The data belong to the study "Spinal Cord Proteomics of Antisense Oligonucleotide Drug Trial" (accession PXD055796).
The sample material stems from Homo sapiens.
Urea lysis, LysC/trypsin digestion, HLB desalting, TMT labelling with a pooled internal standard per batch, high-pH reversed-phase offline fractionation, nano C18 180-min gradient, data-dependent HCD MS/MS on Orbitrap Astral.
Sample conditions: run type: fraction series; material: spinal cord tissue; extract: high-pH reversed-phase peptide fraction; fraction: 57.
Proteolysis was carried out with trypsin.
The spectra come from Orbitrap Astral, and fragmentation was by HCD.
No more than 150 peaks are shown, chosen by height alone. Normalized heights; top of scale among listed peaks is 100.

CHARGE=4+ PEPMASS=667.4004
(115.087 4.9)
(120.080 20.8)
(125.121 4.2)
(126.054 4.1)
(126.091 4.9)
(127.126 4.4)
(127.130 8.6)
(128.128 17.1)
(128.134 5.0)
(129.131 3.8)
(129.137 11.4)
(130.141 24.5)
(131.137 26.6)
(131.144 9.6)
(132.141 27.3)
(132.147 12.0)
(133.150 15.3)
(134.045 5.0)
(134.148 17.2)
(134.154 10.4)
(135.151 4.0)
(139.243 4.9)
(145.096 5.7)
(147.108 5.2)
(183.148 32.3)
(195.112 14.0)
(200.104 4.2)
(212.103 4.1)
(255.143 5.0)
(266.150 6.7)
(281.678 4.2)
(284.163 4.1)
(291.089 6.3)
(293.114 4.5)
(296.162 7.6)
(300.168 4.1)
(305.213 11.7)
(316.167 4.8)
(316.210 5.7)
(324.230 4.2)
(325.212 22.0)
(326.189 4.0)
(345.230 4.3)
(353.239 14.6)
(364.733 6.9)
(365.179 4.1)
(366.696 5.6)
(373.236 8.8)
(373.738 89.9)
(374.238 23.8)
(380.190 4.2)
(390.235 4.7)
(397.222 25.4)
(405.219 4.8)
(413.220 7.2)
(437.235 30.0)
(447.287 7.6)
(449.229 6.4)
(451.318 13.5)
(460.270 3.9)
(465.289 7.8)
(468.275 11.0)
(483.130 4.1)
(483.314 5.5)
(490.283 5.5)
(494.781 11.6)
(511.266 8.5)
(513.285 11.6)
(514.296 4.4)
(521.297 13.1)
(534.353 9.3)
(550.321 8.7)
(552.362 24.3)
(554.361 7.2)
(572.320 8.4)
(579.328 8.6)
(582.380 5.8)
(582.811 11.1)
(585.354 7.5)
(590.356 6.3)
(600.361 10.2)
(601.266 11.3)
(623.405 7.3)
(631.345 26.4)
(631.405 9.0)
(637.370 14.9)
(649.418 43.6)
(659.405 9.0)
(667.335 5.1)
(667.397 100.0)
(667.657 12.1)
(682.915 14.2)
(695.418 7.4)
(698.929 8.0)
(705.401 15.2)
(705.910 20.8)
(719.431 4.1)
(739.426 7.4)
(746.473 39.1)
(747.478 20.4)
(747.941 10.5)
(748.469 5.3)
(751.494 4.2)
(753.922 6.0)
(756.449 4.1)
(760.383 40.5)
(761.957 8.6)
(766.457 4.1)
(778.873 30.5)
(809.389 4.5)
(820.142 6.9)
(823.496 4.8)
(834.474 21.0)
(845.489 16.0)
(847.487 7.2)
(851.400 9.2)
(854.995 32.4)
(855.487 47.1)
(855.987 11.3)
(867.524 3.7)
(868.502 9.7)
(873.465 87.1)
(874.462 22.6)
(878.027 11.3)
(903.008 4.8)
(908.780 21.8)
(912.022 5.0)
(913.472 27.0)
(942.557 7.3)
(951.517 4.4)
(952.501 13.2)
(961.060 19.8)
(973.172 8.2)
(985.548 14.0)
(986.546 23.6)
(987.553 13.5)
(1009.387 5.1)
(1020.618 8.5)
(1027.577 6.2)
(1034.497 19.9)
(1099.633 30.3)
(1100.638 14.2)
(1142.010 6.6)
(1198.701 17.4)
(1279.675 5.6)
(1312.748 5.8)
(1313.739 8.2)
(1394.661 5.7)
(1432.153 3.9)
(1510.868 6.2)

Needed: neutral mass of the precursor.
2665.572 Da, i.e. (m/z − 1.00728) × 4.

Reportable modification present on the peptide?
Yes. The peptide carries the following: a TMTpro tag on the N-terminus and a TMTpro tag on K17.

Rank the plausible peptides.
1. [TMTpro]-YYELLLVNPIWLVPPTK[TMTpro]	99%

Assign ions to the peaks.
- tag reporter, 127.126
- tag reporter, 127.130
- tag reporter, 128.128
- tag reporter, 128.134
- tag reporter, 129.131
- tag reporter, 129.137
- tag reporter, 130.141
- tag reporter, 131.137
- tag reporter, 131.144
- tag reporter, 132.141
- tag reporter, 132.147
- tag reporter, 133.150
- tag reporter, 134.148
- tag reporter, 134.154
- tag reporter, 135.151
- internal PPT, 296.162
- whole tag, 305.213
- y3-H2O 2+, 316.210
- y3 2+, 325.212
- y4-H2O 2+, 364.733
- y4 2+, 373.738
- y4 2+ M+1, 374.238
- internal PIW, 397.222
- y1, 451.318
- b1, 468.275
- internal NPIW, 511.266
- y2-H2O, 534.353
- y2, 552.362
- b2, 631.345
- y3-H2O, 631.405
- y3, 649.418
- parent 4+, 667.397
- y4, 746.473
- y4 M+1, 747.478
- b3, 760.383
- b4, 873.465
- b4 M+1, 874.462
- b5, 986.546
- b5 M+1, 987.553
- b6, 1099.633
- b6 M+1, 1100.638
- b7, 1198.701
- b8, 1312.748